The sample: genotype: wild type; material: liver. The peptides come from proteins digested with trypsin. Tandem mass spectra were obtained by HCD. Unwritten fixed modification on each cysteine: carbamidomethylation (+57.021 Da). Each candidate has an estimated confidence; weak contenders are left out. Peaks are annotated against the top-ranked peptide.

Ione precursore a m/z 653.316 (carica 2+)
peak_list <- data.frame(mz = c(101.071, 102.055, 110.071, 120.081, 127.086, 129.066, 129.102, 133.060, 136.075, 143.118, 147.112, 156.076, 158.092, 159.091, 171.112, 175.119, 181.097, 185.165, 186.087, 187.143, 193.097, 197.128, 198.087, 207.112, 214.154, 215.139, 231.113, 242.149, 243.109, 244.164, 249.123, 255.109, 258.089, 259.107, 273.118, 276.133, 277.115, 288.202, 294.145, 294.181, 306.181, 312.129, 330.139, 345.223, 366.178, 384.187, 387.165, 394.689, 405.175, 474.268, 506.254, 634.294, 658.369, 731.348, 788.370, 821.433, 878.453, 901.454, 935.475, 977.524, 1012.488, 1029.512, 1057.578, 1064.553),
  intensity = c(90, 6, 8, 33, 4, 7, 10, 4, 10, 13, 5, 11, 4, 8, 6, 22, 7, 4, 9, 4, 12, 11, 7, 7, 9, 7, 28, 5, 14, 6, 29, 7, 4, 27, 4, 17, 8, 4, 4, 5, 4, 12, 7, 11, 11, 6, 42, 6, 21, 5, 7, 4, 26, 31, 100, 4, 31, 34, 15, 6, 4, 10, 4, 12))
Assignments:
y1: 175.119
y2: 288.202
y3: 345.223
y4: 474.268
y5: 634.294
y6: 731.348
y6^2: 366.178
y7: 788.370
y7^2: 394.689
y8: 901.454
y9: 1029.512
b2: 277.115
b3: 405.175
y1-17: 158.092
y9-17: 1012.488
y9-18^2: 506.254
b2-18: 259.107
b3-18: 387.165
a1: 102.055
a2: 249.123
internal IG-28: 143.118
internal IG: 171.112
internal QI-28: 214.154
internal QI: 242.149
internal PC: 258.089
internal FQ: 276.133
imm Q: 101.071
imm F: 120.081
Match: EFQIGPCEGIR [very high]
Chemical formula: C56H88N16O18S | Bonds covered: 9 of 10 | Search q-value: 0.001 | Order taken from the database: E1-F2